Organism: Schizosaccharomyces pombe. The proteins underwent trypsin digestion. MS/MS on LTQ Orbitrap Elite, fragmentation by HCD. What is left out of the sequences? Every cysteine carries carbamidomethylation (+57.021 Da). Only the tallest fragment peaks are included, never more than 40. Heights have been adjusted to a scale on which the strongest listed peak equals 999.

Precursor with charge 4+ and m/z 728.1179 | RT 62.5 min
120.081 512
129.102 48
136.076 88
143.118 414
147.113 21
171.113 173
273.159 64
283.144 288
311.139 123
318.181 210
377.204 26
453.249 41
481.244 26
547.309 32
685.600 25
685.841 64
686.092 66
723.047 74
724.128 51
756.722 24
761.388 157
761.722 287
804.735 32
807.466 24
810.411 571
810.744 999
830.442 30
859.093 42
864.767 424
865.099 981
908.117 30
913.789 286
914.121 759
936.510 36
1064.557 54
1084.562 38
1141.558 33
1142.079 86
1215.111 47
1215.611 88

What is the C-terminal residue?
Lysine (K).

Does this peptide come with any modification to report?
No, none.

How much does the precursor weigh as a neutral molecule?
The value is 2908.442 Da, the product of (m/z − 1.00728) and 4.

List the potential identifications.
GLFYFDSTYRPCPLKQEFIGITEK
Certainty: firm

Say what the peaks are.
810.744 y20 3+ isotope | 865.099 y21 3+ isotope | 914.121 y22 3+ isotope | 810.411 y20 3+ | 120.081 F immonium | 864.767 y21 3+ | 143.118 a2 | 283.144 internal-FY-CO | 761.722 y19 3+ isotope | 913.789 y22 3+ | 318.181 b3 | 171.113 b2 | 761.388 y19 3+ | 311.139 internal-FY | 136.076 Y immonium | 1215.611 y20 2+ isotope | 723.047 y18 3+ | 1064.557 y9 | 129.102 y1-H2O | 1215.111 y20 2+ | 453.249 a4 | 936.510 y8 | 547.309 y5 | 830.442 y14 2+ | 377.204 y3 | 481.244 b4 | 807.466 y7 | 147.113 y1

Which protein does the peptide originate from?
Pre-mRNA-splicing factor brr2 (brr2, Q9UT24), residues 711 to 734.

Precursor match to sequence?
-1.5 ppm, based on a calculated m/z of 728.1190.

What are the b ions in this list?
b2, b3 and b4.